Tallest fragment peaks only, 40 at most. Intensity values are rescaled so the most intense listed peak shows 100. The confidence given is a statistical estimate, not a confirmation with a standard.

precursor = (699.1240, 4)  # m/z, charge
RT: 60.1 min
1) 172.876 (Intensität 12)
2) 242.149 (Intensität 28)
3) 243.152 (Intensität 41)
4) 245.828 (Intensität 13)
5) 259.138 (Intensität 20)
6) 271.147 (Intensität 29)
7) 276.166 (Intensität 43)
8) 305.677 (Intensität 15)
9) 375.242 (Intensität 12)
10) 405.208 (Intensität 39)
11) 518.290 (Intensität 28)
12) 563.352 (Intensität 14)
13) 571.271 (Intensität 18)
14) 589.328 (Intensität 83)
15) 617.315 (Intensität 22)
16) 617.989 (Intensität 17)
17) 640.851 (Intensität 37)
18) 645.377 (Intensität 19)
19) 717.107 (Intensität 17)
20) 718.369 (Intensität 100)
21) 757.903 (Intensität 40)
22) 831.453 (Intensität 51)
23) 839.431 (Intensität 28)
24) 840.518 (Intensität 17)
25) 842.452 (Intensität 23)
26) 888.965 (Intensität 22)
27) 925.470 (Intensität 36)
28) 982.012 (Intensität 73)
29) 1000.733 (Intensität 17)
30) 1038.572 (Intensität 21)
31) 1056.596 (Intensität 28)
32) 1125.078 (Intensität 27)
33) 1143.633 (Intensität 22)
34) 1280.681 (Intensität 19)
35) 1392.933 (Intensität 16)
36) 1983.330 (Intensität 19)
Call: (+26)-MIFKVGDTVVYPHHGAALIEAIETR
ID confidence: likely, 80%
Observed mass: 2792.467 Da
What each peak is: 718.369 y6, 589.328 y5, 982.012 b18++, 831.453 y7, 276.166 y2, 243.152 a2, 757.903 y14++, 405.208 y3, 640.851 y12++, 925.470 b17++, 271.147 b2, 839.431 y15++, 518.290 y4, 1143.633 y11, 888.965 y16++, 617.315 b17+++, 259.138 y2-NH3, 1280.681 y12, 645.377 b5, 571.271 int(PHHGAA)

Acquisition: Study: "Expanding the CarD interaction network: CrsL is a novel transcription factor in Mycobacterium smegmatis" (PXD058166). The biological source of the sample is Mycolicibacterium smegmatis. FLAG pull-downs were used to find interaction partners of the essential transcription factor CarD and of ApeB in Mycobacterium smegmatis. Eluates from CarD-FLAG, ApeB-FLAG and untagged wild-type strains were analysed at exponential and stationary growth phase, one run each. Peptides were produced with trypsin as the protease. Precursors were fragmented using HCD; instrument: Orbitrap Fusion Lumos.